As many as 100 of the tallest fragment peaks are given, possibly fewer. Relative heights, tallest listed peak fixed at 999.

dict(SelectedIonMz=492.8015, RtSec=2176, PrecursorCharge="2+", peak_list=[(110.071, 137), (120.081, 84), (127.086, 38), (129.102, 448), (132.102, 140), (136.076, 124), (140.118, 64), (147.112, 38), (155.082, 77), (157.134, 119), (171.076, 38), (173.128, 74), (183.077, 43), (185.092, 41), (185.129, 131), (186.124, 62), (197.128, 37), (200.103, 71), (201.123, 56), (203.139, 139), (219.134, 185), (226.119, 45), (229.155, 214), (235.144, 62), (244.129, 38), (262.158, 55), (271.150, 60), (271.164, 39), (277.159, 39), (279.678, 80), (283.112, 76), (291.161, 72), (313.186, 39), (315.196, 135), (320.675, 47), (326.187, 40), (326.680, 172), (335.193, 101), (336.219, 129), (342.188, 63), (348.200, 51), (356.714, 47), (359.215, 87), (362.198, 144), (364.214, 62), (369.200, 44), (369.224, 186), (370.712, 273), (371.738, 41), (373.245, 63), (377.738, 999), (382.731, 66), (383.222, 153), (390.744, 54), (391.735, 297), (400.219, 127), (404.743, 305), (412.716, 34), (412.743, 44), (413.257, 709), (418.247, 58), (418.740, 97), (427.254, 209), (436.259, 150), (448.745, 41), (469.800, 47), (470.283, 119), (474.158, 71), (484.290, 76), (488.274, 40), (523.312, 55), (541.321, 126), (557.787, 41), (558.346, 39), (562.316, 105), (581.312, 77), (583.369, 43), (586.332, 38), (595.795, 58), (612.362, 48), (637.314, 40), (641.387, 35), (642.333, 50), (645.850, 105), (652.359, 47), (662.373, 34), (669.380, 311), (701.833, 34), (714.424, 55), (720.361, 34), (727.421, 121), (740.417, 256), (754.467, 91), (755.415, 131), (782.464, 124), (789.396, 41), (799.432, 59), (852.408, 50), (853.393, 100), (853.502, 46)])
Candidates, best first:
  NRAKAQIAL (very high)
Formula: C42H77N15O12
Theoretical neutral mass: 983.5876 Da
Intensity explained: 27%
Backbone bonds with an ion: 7 of 8
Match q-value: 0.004
Source protein: Malate dehydrogenase, cytoplasmic (MDH1, P40925)
Species: Homo sapiens
Observed mass: 983.588 Da
Residues the ladder does not order: N1-R2
Peak labels: 132.102 is y1, 185.129 is y2-H2O, 203.139 is y2, 262.158 is b5-H2O++, 271.150 is b2, 271.164 is b5++, 313.186 is internal-AQI, 326.187 is b6-H2O++, 326.680 is b6-NH3++, 335.193 is b6++, 342.188 is b3, 382.731 is b7-H2O++, 383.222 is b7-NH3++, 391.735 is b7++, 418.247 is b8-H2O++, 418.740 is b8-NH3++, 427.254 is b8++, 470.283 is b4, 484.290 is precursor-NH3++, 523.312 is b5-H2O, 541.321 is b5, 641.387 is a6, 652.359 is b6-NH3, 669.380 is b6, 754.467 is a7, 782.464 is b7, 853.502 is b8

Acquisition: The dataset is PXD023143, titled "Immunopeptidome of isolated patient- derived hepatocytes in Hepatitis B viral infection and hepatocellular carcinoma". Sampled organism(s): Homo sapiens. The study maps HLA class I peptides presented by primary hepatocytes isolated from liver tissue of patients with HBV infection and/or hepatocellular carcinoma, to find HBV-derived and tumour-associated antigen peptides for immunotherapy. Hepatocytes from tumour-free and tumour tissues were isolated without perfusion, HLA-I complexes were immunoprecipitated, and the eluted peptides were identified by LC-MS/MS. Conditions of this sample: extract: HLA-I bound peptides (immunoprecipitation). Peptides analyzed as is, no protease digest. Setup: Orbitrap Fusion Lumos, HCD.